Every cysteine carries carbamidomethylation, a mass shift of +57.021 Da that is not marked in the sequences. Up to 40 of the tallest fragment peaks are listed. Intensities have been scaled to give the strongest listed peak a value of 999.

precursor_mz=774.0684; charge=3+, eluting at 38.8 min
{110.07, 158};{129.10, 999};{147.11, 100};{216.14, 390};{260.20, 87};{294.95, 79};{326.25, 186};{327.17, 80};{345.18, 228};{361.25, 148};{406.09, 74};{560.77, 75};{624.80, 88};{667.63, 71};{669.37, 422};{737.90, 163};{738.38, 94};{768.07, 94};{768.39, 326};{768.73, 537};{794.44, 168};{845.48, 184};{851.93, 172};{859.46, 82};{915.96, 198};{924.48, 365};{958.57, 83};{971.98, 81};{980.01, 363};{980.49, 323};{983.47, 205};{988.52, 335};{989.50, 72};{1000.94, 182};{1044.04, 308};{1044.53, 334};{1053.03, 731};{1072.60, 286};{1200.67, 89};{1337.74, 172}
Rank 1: SKEQMELHHQNLNLQETLK (almost certain)
PTMs: none
Formula: C98H162N30O33S
Mass error: +8.3 ppm
Backbone bonds with an ion: 15 of 18
Order not shown by the fragments: S1-K2, M5-E6, N13-L14
Identified fragments: immonium H at 110.07, y(1)-H2O at 129.10, y(1) at 147.11, b(2) at 216.14, y(2) at 260.20, b(3)-H2O at 327.17, b(3) at 345.18, y(3) at 361.25, b(9)²⁺ at 560.77, b(10)²⁺ at 624.80, y(11)²⁺ at 669.37, y(12)²⁺ at 737.90, p-H2O³⁺ at 768.07, p-NH3³⁺ at 768.39, p-NH3³⁺+i at 768.73, y(13)²⁺ at 794.44, y(7) at 845.48, b(14)²⁺ at 851.93, b(15)²⁺ at 915.96, y(15)²⁺ at 924.48, y(8) at 958.57, y(16)-NH3²⁺ at 980.01, b(8) at 983.47, y(16)²⁺ at 988.52, y(17)-H2O²⁺ at 1044.04, y(17)-NH3²⁺ at 1044.53, y(17)²⁺ at 1053.03, y(9) at 1072.60, y(10) at 1200.67, y(11) at 1337.74

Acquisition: Species sampled: Homo sapiens. The digestion used trypsin. Ion dissociation was performed by HCD.